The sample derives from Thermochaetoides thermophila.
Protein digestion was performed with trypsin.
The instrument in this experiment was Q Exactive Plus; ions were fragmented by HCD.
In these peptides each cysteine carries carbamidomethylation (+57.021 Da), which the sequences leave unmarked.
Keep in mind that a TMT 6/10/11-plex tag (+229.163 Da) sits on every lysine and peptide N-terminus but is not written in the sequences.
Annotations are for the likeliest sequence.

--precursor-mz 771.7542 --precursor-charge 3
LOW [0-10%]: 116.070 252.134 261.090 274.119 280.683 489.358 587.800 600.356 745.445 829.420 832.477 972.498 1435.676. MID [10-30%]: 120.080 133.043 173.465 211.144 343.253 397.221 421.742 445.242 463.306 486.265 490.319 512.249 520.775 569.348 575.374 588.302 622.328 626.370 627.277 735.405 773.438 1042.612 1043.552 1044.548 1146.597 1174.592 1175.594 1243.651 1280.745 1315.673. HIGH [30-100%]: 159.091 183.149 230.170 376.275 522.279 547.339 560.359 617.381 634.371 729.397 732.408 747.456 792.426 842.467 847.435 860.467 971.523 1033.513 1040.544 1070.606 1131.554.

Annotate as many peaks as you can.
y1 376.275 | y2 463.306 | y3 560.359 | y3++ 280.683 | y4 617.381 | y5 732.408 | y6 847.435 | y7 1033.513 | y8 1146.597 | y9 1243.651 | y9++ 622.328 | b1 343.253 | b3 569.348 | b4 626.370 | b5 773.438 | b6 860.467 | b8 1070.606 | b10 1280.745 | y4-NH3 600.356 | y6-H2O 829.420 | b6-H2O 842.467 | a5 745.445 | a6 832.477 | a8 1042.612 | internal PL-CO 183.149 | internal PL 211.144 | internal PLW 397.221 | internal FSPL 445.242 | internal PLWD 512.249 | internal PLWDD 627.277 | imm(F) 120.080 | imm(W) 159.091 | tag ion 230.170

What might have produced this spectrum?
LPEGFSPLPLWDDGPSK - 99%

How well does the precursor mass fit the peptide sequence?
Theoretical m/z = 771.7559, thus error = -2.2 ppm.